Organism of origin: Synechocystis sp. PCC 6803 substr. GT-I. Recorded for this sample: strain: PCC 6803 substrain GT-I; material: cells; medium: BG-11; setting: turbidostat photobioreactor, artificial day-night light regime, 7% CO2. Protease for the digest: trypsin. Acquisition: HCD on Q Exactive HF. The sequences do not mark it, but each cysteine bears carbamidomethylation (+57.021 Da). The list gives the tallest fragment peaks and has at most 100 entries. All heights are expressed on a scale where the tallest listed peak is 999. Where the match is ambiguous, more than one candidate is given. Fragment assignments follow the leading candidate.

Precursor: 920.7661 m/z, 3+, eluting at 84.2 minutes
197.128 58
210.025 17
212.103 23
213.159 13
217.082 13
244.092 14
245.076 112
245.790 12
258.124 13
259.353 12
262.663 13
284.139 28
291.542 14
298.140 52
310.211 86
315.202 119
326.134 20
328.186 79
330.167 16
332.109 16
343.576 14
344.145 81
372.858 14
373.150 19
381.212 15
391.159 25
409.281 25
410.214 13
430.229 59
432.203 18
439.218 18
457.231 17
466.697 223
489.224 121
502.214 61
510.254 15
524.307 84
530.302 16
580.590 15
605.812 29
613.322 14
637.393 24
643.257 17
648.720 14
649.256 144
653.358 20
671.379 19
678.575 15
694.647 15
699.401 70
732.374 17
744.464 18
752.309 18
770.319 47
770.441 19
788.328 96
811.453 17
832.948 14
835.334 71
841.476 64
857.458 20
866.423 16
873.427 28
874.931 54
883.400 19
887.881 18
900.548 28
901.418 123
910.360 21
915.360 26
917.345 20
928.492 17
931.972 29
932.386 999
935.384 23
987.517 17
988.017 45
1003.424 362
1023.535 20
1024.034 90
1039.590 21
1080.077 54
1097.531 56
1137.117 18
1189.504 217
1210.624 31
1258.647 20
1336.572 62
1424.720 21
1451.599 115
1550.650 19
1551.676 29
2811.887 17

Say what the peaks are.
mz,ion
197.13,internal PV
213.16,internal VL
217.08,a2
245.08,b2
258.12,internal WA
284.14,internal PW
310.21,internal LPV
326.13,b3-H2O
328.19,internal DVL
330.17,internal SEL
332.11,internal DSE
344.15,b3
409.28,internal PVLV
432.20,y3
439.22,b4-H2O
457.23,b4
466.70,y7²⁺
489.22,y4
502.21,y8²⁺
524.31,internal PVLVD
649.26,y5
671.38,internal PVLVDF
770.32,b7-H2O
788.33,b7
835.33,y6
883.40,b8-H2O
901.42,b8
915.36,y7-NH3
932.39,y7
1003.42,y8
1097.53,b10
1189.50,y9
1210.62,b11
1336.57,y10
1424.72,b13
1451.60,y11

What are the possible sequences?
EDVLDSELPVLVDFWAPWCGPCR
Assignment confidence: confident